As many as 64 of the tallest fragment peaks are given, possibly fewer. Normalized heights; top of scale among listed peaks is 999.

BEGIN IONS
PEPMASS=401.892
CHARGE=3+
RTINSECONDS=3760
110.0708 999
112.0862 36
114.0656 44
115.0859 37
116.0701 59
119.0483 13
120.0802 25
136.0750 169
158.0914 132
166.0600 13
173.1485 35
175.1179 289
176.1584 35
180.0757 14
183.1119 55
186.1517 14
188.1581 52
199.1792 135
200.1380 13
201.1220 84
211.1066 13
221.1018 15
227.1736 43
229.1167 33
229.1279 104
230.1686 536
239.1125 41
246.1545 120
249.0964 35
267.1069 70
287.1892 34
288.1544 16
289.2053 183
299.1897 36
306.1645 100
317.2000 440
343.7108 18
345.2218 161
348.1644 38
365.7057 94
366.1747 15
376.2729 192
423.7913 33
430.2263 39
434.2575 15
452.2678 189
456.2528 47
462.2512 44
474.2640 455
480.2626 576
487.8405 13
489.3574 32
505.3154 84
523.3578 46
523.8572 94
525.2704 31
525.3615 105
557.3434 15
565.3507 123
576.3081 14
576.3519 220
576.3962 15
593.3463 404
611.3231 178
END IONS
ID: (tmt)-SYIHEVAR (0.99)
Modifications: a TMT 6/10/11-plex tag on the N-terminus
Backbone bonds with an ion: 7 of 7
Neutral mass: 1202.654 Da
Order not fixed by the main ion series: none
Peaks accounted for: [(175.1179, "y(1)"), (246.1545, "y(2)"), (345.2218, "y(3)"), (474.2640, "y(4)"), (611.3231, "y(5)"), (306.1645, "y(5)++"), (317.2000, "b(1)"), (480.2626, "b(2)"), (593.3463, "b(3)"), (365.7057, "b(4)++"), (430.2263, "b(5)++"), (158.0914, "y(1)-NH3"), (229.1279, "y(2)-NH3"), (456.2528, "y(4)-H2O"), (462.2512, "b(2)-H2O"), (289.2053, "a(1)"), (452.2678, "a(2)"), (565.3507, "a(3)"), (201.1220, "internal-EV-CO"), (211.1066, "internal-EV-H2O"), (229.1167, "internal-EV"), (239.1125, "internal-HE-CO"), (249.0964, "internal-HE-H2O"), (267.1069, "internal-HE"), (348.1644, "internal-HEV-H2O"), (366.1747, "internal-HEV"), (110.0708, "imm(H)"), (112.0862, "imm(R-NH3)"), (136.0750, "imm(Y)"), (230.1686, "intact tag")]

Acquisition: The study covers Mus musculus and Rattus norvegicus. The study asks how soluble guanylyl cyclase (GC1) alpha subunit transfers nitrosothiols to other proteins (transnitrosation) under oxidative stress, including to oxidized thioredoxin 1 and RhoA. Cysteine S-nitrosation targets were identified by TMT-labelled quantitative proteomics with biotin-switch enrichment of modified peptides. The peptides result from digestion with trypsin. Tandem mass spectra were obtained on Q Exactive HF.